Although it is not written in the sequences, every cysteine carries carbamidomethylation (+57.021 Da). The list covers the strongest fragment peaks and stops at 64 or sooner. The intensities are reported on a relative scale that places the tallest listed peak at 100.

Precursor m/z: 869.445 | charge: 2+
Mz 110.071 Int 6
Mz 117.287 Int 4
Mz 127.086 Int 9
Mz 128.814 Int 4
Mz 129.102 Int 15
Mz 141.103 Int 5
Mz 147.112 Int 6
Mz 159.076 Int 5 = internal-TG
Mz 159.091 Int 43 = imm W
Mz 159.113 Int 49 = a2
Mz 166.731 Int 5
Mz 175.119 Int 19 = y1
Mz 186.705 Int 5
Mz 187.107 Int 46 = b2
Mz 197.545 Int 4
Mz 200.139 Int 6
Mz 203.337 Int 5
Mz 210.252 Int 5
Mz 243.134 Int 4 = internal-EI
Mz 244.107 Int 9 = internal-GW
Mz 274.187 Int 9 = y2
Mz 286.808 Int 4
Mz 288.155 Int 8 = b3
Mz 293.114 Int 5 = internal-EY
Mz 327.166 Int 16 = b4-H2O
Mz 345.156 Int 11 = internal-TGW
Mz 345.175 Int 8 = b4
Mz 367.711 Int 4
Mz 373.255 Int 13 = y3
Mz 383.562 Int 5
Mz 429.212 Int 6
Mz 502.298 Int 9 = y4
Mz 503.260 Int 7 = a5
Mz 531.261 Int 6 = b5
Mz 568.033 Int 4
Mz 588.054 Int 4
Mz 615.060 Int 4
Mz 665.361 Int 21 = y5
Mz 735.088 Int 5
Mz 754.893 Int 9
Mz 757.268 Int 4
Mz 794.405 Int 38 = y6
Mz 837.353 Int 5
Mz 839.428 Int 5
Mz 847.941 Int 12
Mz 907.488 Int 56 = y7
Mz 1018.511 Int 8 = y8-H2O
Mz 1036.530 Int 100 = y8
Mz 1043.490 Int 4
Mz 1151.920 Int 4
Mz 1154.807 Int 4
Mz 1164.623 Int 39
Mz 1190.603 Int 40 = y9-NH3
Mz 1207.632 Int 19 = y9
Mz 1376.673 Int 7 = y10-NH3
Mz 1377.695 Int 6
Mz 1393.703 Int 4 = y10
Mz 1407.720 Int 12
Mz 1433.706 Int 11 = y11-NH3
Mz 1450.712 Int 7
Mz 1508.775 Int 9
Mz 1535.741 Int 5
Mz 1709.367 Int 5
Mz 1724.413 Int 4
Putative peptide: SVTGWK(carb)EIEYEVVR
Reliability: 99%
Elemental formula: C78H120N20O25 | Matched intensity: 69% | Cleavages seen: 12 of 13 | From protein: Carbamoyl-phosphate synthase [ammonia], mitochondrial (CPS1, P31327) | Residues: 625-638 | Neutral mass: 1736.875 Da | Order taken from the database: S1-V2

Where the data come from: Sample source (organism): Homo sapiens. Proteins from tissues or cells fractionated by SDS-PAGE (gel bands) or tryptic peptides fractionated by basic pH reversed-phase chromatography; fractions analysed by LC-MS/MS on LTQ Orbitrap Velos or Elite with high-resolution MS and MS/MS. Sample details: clinical group: histologically normal; time: adult; material: liver; extract: SDS-PAGE gel protein fractionation; method: gel fractionation, LTQ Orbitrap Velos; fraction: 14. Digestion was done with trypsin. These are HCD spectra.